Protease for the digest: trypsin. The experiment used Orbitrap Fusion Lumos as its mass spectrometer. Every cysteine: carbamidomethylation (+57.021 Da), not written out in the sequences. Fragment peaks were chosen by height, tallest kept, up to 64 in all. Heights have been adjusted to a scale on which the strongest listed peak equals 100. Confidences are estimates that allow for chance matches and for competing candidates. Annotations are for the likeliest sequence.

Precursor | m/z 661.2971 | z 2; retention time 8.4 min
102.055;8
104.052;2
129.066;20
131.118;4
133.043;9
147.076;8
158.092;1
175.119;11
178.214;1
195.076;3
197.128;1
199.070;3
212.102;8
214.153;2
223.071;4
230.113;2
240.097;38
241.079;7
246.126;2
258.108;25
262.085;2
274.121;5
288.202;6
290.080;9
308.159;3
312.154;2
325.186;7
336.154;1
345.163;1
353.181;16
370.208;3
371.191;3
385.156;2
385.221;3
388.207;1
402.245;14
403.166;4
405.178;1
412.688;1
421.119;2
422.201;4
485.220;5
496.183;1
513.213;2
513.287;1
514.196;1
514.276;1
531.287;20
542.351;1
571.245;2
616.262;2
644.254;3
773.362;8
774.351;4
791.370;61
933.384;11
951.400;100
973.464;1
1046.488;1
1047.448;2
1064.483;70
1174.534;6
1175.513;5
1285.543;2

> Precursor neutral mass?
1320.580 Da, which is the difference m/z − 1.00728 multiplied by 2.

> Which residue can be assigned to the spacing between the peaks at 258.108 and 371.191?
Observed difference: 113.083. Matching residue: leucine or isoleucine (L/I). Residue mass: 113.084.

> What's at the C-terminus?
Arginine, written R.

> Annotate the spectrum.
102.055	a1+
104.052	M immonium
133.043	C(cam) immonium
158.092	y1-NH3+
175.119	y1+
230.113	a2+
240.097	b2-H2O+
241.079	b2-NH3+
246.126	internal-LC-CO
258.108	b2+
262.085	internal-CE-CO
274.121	internal-LC
288.202	y2+
290.080	internal-CE
353.181	b3-H2O+
371.191	b3+
385.156	internal-LCE-H2O
385.221	y3-NH3+
402.245	y3+
403.166	internal-LCE
421.119	internal-CEM
513.213	b4-H2O+
514.196	b4-NH3+
531.287	y4+
773.362	y6-H2O+
791.370	y6+
933.384	y7-H2O+
951.400	y7+
1047.448	y8-NH3+
1064.483	y8+
1174.534	y9-H2O+
1175.513	y9-NH3+

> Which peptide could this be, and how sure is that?
EQLCEMENLR, almost certain, 99%

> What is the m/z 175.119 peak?
mz=175.119; ion=y1+; description=the last residue (R), charge 1+

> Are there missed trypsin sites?
The peptide contains none.